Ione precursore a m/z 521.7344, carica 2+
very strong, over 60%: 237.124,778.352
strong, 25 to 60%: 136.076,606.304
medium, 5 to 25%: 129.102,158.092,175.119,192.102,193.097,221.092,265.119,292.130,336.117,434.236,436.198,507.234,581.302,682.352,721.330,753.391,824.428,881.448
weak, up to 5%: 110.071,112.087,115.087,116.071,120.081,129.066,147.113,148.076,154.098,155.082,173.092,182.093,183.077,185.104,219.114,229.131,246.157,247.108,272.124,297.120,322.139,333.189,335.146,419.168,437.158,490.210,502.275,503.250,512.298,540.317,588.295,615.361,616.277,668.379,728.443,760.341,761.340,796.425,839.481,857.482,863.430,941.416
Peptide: TYGDVATGCR (very strong)
Calculated mass: 1041.4549 Da
Intensity explained: 67%
Bond coverage: 7 of 9
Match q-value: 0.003
Source protein: Laminin subunit beta-3 (LAMB3, Q13751)
Neutral mass: 1041.454 Da
Order not shown by the fragments: T7-C9
Marked peaks: 112.087: R-NH3 immonium | 136.076: Y immonium | 155.082: int. AT-H2O | 158.092: y1-NH3+ | 173.092: int. AT | 175.119: y1+ | 193.097: int. YG-CO | 221.092: int. YG | 237.124: a2+ | 247.108: b2-H2O+ | 265.119: b2+ | 272.124: int. GDV | 322.139: b3+ | 336.117: int. YGD | 419.168: y4-NH3+ | 436.198: y4+ | 490.210: y5-NH3+ | 507.234: y5+ | 588.295: y6-H2O+ | 606.304: y6+ | 721.330: y7+ | 760.341: y8-H2O+ | 778.352: y8+ | 941.416: y9+

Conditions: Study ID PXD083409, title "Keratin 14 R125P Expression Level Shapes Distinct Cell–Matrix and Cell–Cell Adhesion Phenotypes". This sample is of Homo sapiens origin. The sample: material: integrin adhesion complexes from keratinocytes; time: 72 h culture; extract: DTBP-crosslinked integrin adhesion complex isolation, in-gel trypsin digestion. Cleaved with trypsin. MS used: Q Exactive HF.